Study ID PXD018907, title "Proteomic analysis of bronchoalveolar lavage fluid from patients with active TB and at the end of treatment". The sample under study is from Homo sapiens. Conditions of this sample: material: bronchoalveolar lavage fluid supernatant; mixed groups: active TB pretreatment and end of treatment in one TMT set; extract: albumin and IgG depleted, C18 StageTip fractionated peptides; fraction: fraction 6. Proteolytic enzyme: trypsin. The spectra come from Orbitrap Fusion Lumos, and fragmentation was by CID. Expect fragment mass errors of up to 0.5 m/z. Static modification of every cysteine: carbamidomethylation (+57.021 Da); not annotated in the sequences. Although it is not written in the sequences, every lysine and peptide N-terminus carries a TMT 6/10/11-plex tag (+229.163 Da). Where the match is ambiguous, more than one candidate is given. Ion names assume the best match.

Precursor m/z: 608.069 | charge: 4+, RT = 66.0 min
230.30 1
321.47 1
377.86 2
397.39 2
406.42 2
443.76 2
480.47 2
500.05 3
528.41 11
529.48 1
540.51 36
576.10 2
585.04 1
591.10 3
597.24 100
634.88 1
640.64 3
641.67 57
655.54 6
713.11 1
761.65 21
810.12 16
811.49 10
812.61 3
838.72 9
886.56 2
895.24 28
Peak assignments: y8++ = 500.05 | y11++ +VPD = 655.54 | y13++ +PD = 761.65 | y14++ +P = 810.12 | y14+++ = 540.51 | y15++ +G = 838.72 | y16++ +P(ox) = 895.24 | y16+++ = 597.24 | b3+ +QLG = 528.41 | b4+ +L = 641.67 | b6+ +P(ox)G = 811.49 | b6++ = 406.42 | b3+ isotope = 529.48 | b6+ isotope = 812.61
Call: QLGLP(ox)GPPDVPDHAAYHPFR (0.40)
Precursor neutral mass: 2428.247 Da